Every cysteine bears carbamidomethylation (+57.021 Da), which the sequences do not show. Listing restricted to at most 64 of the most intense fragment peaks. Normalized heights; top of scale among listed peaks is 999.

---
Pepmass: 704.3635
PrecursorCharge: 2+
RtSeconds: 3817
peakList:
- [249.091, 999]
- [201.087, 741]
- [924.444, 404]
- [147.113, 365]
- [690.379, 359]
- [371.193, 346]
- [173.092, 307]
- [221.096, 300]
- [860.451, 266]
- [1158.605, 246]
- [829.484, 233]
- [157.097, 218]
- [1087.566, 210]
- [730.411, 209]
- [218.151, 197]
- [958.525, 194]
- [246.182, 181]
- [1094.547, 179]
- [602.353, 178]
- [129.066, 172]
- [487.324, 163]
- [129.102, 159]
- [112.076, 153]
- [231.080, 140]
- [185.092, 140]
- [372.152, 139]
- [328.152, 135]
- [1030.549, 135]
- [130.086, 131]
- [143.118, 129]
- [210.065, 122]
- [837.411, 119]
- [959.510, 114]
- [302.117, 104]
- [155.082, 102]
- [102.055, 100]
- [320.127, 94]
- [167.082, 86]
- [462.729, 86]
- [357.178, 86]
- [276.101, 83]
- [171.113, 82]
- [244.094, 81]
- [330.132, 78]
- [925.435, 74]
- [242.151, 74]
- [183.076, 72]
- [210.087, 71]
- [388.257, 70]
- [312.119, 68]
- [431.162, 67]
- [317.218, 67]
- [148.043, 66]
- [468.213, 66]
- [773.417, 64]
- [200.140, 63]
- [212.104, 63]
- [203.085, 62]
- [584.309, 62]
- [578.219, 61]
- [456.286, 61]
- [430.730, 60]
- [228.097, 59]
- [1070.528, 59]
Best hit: AEIGISM[+15.9949]GSGTAVAK, probability 99%
Mods: oxidation on M7
Chemical formula: C58H102N16O22S
Explained intensity: 42%
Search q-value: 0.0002
Protein match: Calcium-transporting ATPase (sca-1, G5EEK8)
Residues: 715-729
Organism: Caenorhabditis elegans
Measured neutral mass: 1406.712 Da
Assignments:
ion	m/z
immonium E	102.055
y1-H2O	129.102
y1-NH3	130.086
y1	147.113
a2	173.092
b2-H2O	183.076
y2-H2O	200.140
b2	201.087
y2	218.151
AVA internal	242.151
y3	317.218
b4	371.193
y4	388.257
y10-CH4SO^2	430.730
y10^2	462.729
y8	690.379
y9-CH4SO	773.417
y9	837.411
y10-CH4SO	860.451
y10	924.444
y12-CH4SO	1030.549
y12	1094.547
Probable second peptide in the scan: M[+15.9949]TAEEVQDQIVK, 2+, precursor 703.85. Ions: y2 246.182, b2 249.091, b3 320.127, y4 487.324, y5 602.353, y6 730.411, y7 829.484, y8 958.525, y9 1087.566, y10 1158.605

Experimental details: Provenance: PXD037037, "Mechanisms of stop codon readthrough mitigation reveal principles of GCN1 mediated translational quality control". The study's record names Caenorhabditis elegans and Homo sapiens. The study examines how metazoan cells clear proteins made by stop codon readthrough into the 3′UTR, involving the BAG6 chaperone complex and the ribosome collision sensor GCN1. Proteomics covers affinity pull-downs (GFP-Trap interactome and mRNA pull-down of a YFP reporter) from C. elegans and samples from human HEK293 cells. Protease for the digest: trypsin. Fragmentation: HCD; instrument: Q Exactive HF.